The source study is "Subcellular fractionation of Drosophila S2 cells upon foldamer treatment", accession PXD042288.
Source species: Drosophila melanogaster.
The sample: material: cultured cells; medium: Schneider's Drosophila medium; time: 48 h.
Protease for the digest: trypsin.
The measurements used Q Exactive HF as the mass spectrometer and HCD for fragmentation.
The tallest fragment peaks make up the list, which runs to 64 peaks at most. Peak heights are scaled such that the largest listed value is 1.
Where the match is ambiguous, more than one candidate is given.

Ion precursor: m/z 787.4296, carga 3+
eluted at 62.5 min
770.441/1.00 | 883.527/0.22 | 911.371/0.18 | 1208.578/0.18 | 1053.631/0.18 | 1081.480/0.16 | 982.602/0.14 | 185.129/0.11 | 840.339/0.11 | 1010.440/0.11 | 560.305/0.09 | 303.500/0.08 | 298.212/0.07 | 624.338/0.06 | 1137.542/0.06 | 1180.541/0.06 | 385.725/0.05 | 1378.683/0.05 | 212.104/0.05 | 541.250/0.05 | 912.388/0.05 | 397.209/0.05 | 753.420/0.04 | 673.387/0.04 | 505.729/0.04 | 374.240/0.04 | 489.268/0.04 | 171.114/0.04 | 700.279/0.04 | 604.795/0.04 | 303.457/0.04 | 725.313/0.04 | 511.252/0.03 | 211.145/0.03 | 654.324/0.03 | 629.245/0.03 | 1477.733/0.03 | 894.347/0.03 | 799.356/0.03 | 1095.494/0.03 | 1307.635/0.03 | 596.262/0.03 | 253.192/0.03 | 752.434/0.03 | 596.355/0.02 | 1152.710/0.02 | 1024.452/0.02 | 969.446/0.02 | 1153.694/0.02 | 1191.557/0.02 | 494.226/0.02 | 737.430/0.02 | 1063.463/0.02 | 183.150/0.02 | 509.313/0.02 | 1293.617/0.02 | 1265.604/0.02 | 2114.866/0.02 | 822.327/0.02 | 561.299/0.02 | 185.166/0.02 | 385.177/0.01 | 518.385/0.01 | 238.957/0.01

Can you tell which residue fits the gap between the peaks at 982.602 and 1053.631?
The two peaks differ by 71.029; this matches alanine (A), residue mass 71.037.

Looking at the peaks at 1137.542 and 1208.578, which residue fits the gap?
Measured gap 71.036 versus residue mass 71.037: a match to alanine (A).

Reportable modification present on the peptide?
No modifications to list.

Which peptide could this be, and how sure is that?
* ALIPNPSAEEDAVAVIPLADNLK, very high

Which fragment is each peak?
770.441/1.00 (y7) | 883.527/0.22 (y8) | 911.371/0.18 (n/a) | 1208.578/0.18 (b12) | 1053.631/0.18 (y10) | 1081.480/0.16 (n/a) | 982.602/0.14 (y9) | 185.129/0.11 (b2) | 840.339/0.11 (n/a) | 1010.440/0.11 (n/a) | 560.305/0.09 (y5) | 303.500/0.08 (n/a) | 298.212/0.07 (b3) | 624.338/0.06 (int PLADNL) | 1137.542/0.06 (b11) | 1180.541/0.06 (n/a) | 385.725/0.05 (y7²⁺) | 1378.683/0.05 (b14) | 212.104/0.05 (int PN) | 541.250/0.05 (n/a) | 912.388/0.05 (n/a) | 397.209/0.05 (int PLAD) | 753.420/0.04 (y7-NH3) | 673.387/0.04 (y6) | 505.729/0.04 (n/a) | 374.240/0.04 (y3) | 489.268/0.04 (y4) | 171.114/0.04 (int AV) | 700.279/0.04 (n/a) | 604.795/0.04 (n/a) | 303.457/0.04 (n/a) | 725.313/0.04 (n/a) | 511.252/0.03 (int PLADN) | 211.145/0.03 (int IP) | 654.324/0.03 (n/a) | 629.245/0.03 (int PSAEED) | 1477.733/0.03 (b15) | 894.347/0.03 (n/a) | 799.356/0.03 (n/a) | 1095.494/0.03 (n/a) | 1307.635/0.03 (b13) | 596.262/0.03 (n/a) | 253.192/0.03 (n/a) | 752.434/0.03 (y7-H2O) | 596.355/0.02 (n/a) | 1152.710/0.02 (y11) | 1024.452/0.02 (n/a) | 969.446/0.02 (n/a) | 1153.694/0.02 (n/a) | 1191.557/0.02 (b12-NH3) | 494.226/0.02 (n/a) | 737.430/0.02 (n/a) | 1063.463/0.02 (n/a) | 183.150/0.02 (int IP-CO) | 509.313/0.02 (b5) | 1293.617/0.02 (n/a) | 1265.604/0.02 (n/a) | 2114.866/0.02 (n/a) | 822.327/0.02 (n/a) | 561.299/0.02 (n/a) | 185.166/0.02 (n/a) | 385.177/0.01 (n/a) | 518.385/0.01 (n/a) | 238.957/0.01 (n/a)

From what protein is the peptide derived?
Blanks (blanks, Q9VRL8), residues 22 to 44.

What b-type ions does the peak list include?
b2, b3, b5, b11, b12, b13, b14 and b15.